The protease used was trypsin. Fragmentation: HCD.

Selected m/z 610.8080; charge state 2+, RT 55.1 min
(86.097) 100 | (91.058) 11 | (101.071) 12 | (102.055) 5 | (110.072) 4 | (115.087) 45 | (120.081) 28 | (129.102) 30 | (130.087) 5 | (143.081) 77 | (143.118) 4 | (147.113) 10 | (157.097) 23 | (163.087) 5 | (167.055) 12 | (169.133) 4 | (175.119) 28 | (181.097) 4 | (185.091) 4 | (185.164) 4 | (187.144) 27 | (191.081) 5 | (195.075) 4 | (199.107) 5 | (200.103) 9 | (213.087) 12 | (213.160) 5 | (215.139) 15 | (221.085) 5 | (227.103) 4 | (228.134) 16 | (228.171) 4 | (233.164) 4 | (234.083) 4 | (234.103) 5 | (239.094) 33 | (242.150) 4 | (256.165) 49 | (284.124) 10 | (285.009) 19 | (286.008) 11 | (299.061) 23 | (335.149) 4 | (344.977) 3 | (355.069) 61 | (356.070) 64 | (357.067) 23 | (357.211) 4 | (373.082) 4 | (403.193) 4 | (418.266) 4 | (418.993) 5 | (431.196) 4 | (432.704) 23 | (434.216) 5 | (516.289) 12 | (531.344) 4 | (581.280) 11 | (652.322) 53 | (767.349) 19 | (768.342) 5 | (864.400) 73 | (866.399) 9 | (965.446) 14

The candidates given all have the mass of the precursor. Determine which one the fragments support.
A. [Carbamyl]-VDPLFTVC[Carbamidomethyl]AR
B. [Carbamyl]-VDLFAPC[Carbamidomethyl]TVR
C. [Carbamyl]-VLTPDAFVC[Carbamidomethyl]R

C, that is, [Carbamyl]-VLTPDAFVC[Carbamidomethyl]R.

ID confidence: confident
Matched peaks:
* 86.097 = Imm-L/I
* 115.087 = a1
* 120.081 = Imm-F
* 143.081 = b1
* 175.119 = y1
* 181.097 = internal TP-18
* 185.091 = internal PD-28
* 187.144 = internal LT-28
* 199.107 = internal TP
* 213.087 = internal PD
* 215.139 = internal LT
* 228.171 = a2
* 256.165 = b2
* 284.124 = internal PDA
* 335.149 = y2
* 357.211 = b3
* 432.704 = y7^2+
* 434.216 = y3
* 581.280 = y4
* 652.322 = y5
* 767.349 = y6
* 864.400 = y7
* 965.446 = y8